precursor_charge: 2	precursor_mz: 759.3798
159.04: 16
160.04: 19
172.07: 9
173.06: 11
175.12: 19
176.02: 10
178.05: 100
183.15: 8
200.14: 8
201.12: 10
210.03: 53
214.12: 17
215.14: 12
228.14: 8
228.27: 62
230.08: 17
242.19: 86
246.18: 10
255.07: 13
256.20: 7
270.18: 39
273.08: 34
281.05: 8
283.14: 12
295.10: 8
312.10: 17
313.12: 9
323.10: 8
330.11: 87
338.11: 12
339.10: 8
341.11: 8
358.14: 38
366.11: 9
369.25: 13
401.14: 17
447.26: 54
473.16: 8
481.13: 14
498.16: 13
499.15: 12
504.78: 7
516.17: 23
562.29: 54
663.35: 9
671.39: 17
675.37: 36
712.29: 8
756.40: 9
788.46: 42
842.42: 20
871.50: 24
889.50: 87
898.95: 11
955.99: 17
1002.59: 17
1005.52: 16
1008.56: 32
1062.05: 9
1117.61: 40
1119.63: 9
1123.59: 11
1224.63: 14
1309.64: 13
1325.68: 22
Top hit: (carb)-DNGADITLIDGGSVK
Assignment confidence: 75%
Precursor neutral mass: 1516.745 Da
Labelled peaks: b1 at 159.04, int. NG at 172.07, int. DG at 173.06, int. IT at 215.14, int. DGG at 230.08, y2 at 246.18, b2-H2O at 255.07, b2 at 273.08, b3-H2O at 312.10, b3 at 330.11, int. NGAD at 358.14, b4 at 401.14, y5 at 447.26, b5-H2O at 498.16, b5-NH3 at 499.15, b5 at 516.17, y6 at 562.29, y7 at 675.37, b7-H2O at 712.29, y8 at 788.46, y9-H2O at 871.50, y9 at 889.50, y10 at 1002.59, y11 at 1117.61

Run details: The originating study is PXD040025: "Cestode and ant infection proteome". Material from Temnothorax nylanderi was analysed. Protease: trypsin. Peptides were fragmented with HCD and the spectra were recorded on Q Exactive HF.